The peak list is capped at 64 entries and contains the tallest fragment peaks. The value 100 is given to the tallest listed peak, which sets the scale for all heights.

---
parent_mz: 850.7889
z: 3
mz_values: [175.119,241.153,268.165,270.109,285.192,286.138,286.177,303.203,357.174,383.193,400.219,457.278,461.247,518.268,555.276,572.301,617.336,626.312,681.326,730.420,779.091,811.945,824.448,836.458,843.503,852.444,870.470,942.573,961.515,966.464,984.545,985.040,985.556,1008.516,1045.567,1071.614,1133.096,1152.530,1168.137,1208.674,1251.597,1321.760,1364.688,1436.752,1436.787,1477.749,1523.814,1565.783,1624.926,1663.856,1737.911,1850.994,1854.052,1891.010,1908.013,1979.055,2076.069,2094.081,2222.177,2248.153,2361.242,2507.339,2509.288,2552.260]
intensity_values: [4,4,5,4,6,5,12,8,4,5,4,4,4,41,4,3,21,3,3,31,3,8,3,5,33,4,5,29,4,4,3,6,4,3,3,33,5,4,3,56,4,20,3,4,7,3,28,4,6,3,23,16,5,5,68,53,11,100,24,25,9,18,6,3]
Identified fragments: 175.119 (y1) | 461.247 (y4) | 518.268 (y5) | 617.336 (y6) | 730.420 (y7) | 843.503 (y8) | 942.573 (y9) | 1071.614 (y10) | 1208.674 (y11) | 1321.760 (y12) | 1436.787 (y13) | 1523.814 (y14) | 811.945 (y15++) | 1737.911 (y16) | 1850.994 (y17) | 1908.013 (y18) | 1979.055 (y19) | 2094.081 (y20) | 1133.096 (y21++) | 286.177 (b3) | 457.278 (b4) | 572.301 (b5) | 1045.567 (b20++) | 2076.069 (y20-H2O) | 2248.153 (y21-NH3) | 2361.242 (y22-NH3) | 268.165 (b3-H2O) | 555.276 (b5-NH3) | 626.312 (b6-NH3) | 285.192 (internal LK[+43.0058]) | 286.138 (internal GLD) | 357.174 (internal DAGL) | 400.219 (internal LK[+43.0058]D)
Hits:
  TALK[+43.0058]DAGLDVSDIHEVILVGGQTR, 0.90
Modifications: carbamylation on K4 | Formula: C109H184N32O38 | Monoisotopic mass: 2549.3449 Da | Precursor mass error: -0.0 ppm | Intensity explained: 80% | Backbone bonds with an ion: 19 of 23 | Protein match: Chaperone protein DnaK (dnaK, Q9HV43) | Organism: Pseudomonas aeruginosa | Precursor neutral mass: 2549.345 Da | Order taken from the database: T1-L3, G21-T23

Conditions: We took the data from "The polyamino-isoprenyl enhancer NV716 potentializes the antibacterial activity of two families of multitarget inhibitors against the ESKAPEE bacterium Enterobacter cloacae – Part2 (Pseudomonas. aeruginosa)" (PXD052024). Origin (species): Pseudomonas aeruginosa BWHPSA046. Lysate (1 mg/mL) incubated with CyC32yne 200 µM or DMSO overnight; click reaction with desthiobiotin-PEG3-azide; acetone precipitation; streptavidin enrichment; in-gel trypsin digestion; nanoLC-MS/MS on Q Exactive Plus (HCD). Recorded for this sample: strain: PAO1; material: total cell lysate; extract: streptavidin enrichment of desthiobiotin-clicked proteins. Enzymatic digestion was performed using trypsin. Spectra were acquired on Q Exactive Plus. Note that fragments of known charge are reported as if singly charged.